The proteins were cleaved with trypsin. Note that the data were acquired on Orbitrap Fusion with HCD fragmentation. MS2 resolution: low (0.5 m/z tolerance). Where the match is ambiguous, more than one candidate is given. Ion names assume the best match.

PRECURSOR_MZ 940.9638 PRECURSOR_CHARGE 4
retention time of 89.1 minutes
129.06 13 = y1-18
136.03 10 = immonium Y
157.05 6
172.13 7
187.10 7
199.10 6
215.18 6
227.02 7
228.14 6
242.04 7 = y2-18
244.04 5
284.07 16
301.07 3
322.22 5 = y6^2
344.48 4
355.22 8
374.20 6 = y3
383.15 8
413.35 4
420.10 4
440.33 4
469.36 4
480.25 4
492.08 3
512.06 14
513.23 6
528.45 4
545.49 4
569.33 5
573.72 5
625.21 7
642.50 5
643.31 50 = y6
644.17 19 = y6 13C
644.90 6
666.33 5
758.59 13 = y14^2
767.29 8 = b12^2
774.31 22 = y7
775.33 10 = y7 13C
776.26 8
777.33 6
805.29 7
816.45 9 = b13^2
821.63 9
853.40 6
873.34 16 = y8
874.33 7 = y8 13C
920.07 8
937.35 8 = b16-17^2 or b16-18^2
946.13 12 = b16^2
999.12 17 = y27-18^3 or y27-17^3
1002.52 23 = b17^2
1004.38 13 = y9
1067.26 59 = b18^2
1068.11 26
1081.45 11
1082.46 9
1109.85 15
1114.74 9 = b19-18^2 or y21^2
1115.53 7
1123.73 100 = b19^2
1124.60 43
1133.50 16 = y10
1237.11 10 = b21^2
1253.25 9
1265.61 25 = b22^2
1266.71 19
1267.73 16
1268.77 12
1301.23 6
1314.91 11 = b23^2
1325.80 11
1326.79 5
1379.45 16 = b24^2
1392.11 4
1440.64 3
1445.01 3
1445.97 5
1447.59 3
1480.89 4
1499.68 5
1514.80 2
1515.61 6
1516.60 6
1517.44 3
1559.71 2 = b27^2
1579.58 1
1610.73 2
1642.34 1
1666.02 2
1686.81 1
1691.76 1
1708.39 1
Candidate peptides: {"GYRPQFYFRTTDVTGTIELPEGVEMVMPGDNIK": 0.90}
Modified residues: none
Molecular formula: C168H258N42O52S2
Precursor mass error: -0.4 ppm
Intensity explained: 53%
Stretches of unproven order: G1-D12, T14-T16, P20-E21, P28-D30, N31-K33